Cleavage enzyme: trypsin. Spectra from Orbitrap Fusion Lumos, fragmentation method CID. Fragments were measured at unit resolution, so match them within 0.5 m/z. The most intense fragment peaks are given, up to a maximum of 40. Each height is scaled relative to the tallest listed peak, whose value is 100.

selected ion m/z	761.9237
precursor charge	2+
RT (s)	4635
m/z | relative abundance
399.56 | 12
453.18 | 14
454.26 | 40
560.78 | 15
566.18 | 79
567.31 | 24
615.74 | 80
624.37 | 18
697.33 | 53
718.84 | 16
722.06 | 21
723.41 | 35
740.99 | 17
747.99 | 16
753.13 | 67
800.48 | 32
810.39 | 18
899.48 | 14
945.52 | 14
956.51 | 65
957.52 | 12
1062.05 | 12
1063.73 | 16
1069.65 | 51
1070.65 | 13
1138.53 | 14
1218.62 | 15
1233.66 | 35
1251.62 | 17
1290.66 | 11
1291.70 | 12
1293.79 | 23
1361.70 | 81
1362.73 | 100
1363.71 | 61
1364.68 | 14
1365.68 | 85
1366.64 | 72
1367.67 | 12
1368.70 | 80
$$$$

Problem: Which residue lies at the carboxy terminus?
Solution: Arginine, R.

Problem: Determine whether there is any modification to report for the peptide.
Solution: Yes, list a TMTpro tag on the N-terminus and methylthio (MMTS) blocking on C1.

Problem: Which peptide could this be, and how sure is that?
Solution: [TMTpro]-C[Methylthio]IGVSLQSLPR
P(correct): 0.99

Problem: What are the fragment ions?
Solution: 454.26 = b1 | 567.31 = b2 | 624.37 = b3 | 723.41 = b4 | 753.13 = precursor-H2O^2 | 800.48 = y7 | 810.39 = b5 | 899.48 = y8 | 956.51 = y9 | 957.52 = y9+i | 1069.65 = y10 | 1070.65 = y10+i | 1138.53 = b8 | 1233.66 = b9-H2O | 1251.62 = b9

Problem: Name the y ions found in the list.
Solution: y7, y8, y9 and y10.

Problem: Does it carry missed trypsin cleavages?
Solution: The peptide contains none.

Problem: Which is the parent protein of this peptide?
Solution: ALK tyrosine kinase receptor (ALK, Q9UM73), residues 1182 to 1192.

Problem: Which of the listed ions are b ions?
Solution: b1, b2, b3, b4, b5, b8 and b9.